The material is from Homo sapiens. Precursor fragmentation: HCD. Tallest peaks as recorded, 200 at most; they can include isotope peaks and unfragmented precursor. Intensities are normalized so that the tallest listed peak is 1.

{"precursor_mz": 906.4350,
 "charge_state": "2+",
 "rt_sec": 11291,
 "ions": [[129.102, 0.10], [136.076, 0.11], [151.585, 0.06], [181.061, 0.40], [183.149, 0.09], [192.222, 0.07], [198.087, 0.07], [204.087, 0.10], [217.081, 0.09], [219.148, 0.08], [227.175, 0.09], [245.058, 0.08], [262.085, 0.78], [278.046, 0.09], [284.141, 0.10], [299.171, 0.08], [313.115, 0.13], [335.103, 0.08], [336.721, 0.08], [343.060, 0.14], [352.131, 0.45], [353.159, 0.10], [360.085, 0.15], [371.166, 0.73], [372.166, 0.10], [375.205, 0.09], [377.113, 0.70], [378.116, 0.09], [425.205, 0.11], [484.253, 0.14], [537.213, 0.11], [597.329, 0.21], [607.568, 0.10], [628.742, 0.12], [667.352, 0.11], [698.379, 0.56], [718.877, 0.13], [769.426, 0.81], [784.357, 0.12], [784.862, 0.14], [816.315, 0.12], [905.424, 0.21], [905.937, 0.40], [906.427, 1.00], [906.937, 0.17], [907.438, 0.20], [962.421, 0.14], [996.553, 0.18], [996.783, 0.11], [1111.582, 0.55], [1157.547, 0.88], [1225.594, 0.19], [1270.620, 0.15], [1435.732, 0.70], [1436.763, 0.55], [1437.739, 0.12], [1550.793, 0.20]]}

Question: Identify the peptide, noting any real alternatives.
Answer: NM[Oxidation]DPLNDNIATLLHQS [0.99]

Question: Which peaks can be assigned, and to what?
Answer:
- 371.17: y3
- 484.25: y4
- 597.33: y5
- 698.38: y6
- 769.43: y7
- 996.55: y9
- 1111.58: y10
- 1225.59: y11
- 1435.73: y13
- 1550.79: y14
- 262.09: b2
- 377.11: b3
- 816.32: b7
- 217.08: y2-NH3
- 353.16: y3-H2O
- 198.09: b2-CH4SO
- 245.06: b2-NH3
- 313.12: b3-CH4SO
- 360.09: b3-NH3
- 906.43: parent++
- 227.18: int. LL
- 299.17: int. NIA
- 372.17: y3 iso1
- 378.12: b3 iso1